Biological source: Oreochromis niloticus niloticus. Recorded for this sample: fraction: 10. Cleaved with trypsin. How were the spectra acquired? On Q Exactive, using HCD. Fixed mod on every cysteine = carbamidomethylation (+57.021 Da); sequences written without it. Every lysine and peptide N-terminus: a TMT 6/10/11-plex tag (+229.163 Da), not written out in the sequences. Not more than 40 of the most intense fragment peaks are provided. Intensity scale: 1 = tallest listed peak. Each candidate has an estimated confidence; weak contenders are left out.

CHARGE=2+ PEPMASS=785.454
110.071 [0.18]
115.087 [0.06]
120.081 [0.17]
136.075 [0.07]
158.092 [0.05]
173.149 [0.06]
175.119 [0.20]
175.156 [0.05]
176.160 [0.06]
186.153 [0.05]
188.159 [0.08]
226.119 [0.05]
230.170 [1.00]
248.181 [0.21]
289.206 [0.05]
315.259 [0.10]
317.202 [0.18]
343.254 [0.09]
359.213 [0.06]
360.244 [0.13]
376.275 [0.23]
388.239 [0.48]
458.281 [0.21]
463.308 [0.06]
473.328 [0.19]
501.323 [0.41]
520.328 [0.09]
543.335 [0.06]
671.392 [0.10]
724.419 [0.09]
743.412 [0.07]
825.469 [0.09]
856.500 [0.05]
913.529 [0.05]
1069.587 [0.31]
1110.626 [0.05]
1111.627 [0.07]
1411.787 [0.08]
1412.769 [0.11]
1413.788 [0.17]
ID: SALPFTGFGSK (confident)
PTMs: only the fixed ones
Formula: C68[13C]8H118N14[15N]2O19
Share of listed intensity explained: 59%
Backbone bonds with an ion: 8 of 10
Protein match: PDZ and LIM domain 1 (elfin) (PDLIM1, I3JVU1)
Taxon: Oreochromis niloticus
Measured neutral mass: 1568.893 Da
Explained peaks:
110.071 [0.18] ?
115.087 [0.06] ?
120.081 [0.17] immonium F
136.075 [0.07] ?
158.092 [0.05] ?
173.149 [0.06] ?
175.119 [0.20] ?
175.156 [0.05] ?
176.160 [0.06] ?
186.153 [0.05] ?
188.159 [0.08] ?
226.119 [0.05] ?
230.170 [1.00] cleaved tag
248.181 [0.21] ?
289.206 [0.05] a1
315.259 [0.10] ?
317.202 [0.18] b1
343.254 [0.09] ?
359.213 [0.06] ?
360.244 [0.13] a2
376.275 [0.23] y1
388.239 [0.48] b2
458.281 [0.21] ?
463.308 [0.06] y2
473.328 [0.19] a3
501.323 [0.41] b3
520.328 [0.09] y3
543.335 [0.06] ?
671.392 [0.10] ?
724.419 [0.09] y5
743.412 [0.07] ?
825.469 [0.09] y6
856.500 [0.05] ?
913.529 [0.05] ?
1069.587 [0.31] y8
1110.626 [0.05] ?
1111.627 [0.07] ?
1411.787 [0.08] ?
1412.769 [0.11] ?
1413.788 [0.17] ?